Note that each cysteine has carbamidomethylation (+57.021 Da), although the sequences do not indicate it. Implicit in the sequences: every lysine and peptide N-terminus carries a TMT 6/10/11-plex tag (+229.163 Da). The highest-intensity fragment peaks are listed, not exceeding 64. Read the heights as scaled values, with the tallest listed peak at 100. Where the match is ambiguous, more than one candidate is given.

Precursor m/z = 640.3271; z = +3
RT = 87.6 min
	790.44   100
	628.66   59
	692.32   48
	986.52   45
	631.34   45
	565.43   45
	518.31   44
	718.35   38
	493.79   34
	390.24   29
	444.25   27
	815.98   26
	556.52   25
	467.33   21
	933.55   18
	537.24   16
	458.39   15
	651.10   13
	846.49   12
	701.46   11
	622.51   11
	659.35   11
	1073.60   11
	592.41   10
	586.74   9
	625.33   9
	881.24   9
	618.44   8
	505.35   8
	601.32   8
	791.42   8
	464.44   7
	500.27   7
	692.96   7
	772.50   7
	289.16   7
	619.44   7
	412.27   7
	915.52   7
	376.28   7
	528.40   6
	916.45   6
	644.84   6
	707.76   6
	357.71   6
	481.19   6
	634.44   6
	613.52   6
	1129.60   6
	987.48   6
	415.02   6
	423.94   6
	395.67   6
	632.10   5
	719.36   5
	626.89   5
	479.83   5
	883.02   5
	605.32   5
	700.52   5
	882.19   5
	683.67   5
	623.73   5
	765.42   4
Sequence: WENMPVSQSLQTNR [0.99]
Share of listed intensity explained: 72%
Cleavages seen: 10 of 13
Protein: Vacuolar protein-sorting-associated protein 36 (VPS36, Q86VN1)
Organism: Homo sapiens
Neutral mass: 1917.959 Da
Peak labels:
	790.44   100 (b4)
	628.66   59 (?)
	692.32   48 (b10-H2O++)
	986.52   45 (b6)
	631.34   45 (y5 or a3)
	565.43   45 (y10++)
	518.31   44 (y4)
	718.35   38 (y6)
	493.79   34 (b6++)
	390.24   29 (y3)
	444.25   27 (b5++)
	815.98   26 (b12++)
	556.52   25 (y10-H2O++)
	467.33   21 (y8++)
	933.55   18 (y8)
	537.24   16 (b7++)
	458.39   15 (y8-H2O++)
	651.10   13 (?)
	846.49   12 (y7)
	701.46   11 (b10++ or y6-NH3)
	622.51   11 (?)
	659.35   11 (b3)
	1073.60   11 (b7)
	592.41   10 (b8-H2O++)
	586.74   9 (?)
	625.33   9 (?)
	881.24   9 (?)
	618.44   8 (?)
	505.35   8 (?)
	601.32   8 (b8++)
	791.42   8 (b4 isotope)
	464.44   7 (?)
	500.27   7 (y4-H2O)
	692.96   7 (?)
	772.50   7 (?)
	289.16   7 (y2)
	619.44   7 (?)
	412.27   7 (?)
	915.52   7 (y8-H2O)
	376.28   7 (?)
	528.40   6 (?)
	916.45   6 (?)
	644.84   6 (b9++)
	707.76   6 (?)
	357.71   6 (?)
	481.19   6 (?)
	634.44   6 (?)
	613.52   6 (?)
	1129.60   6 (y10)
	987.48   6 (b6 isotope)
	415.02   6 (?)
	423.94   6 (y7++)
	395.67   6 (?)
	632.10   5 (?)
	719.36   5 (y6 isotope)
	626.89   5 (?)
	479.83   5 (?)
	883.02   5 (?)
	605.32   5 (?)
	700.52   5 (?)
	882.19   5 (?)
	683.67   5 (?)
	623.73   5 (?)
	765.42   4 (b11++)

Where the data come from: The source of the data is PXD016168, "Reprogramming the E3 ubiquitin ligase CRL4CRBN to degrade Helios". This sample is of Homo sapiens origin. The sample: run type: fraction series; strain: Jurkat; material: cells; health: T-cell acute lymphoblastic leukemia cell line; time: 4 hours; tmt channels: vehicle (DMSO) x3, ALV1 1 µM, ALV2 1 µM; fraction: 9. Protein cleavage by trypsin. The spectra come from Orbitrap Fusion Lumos, and fragmentation was by CID. Fragment masses are of low resolution, good to about 0.5 m/z.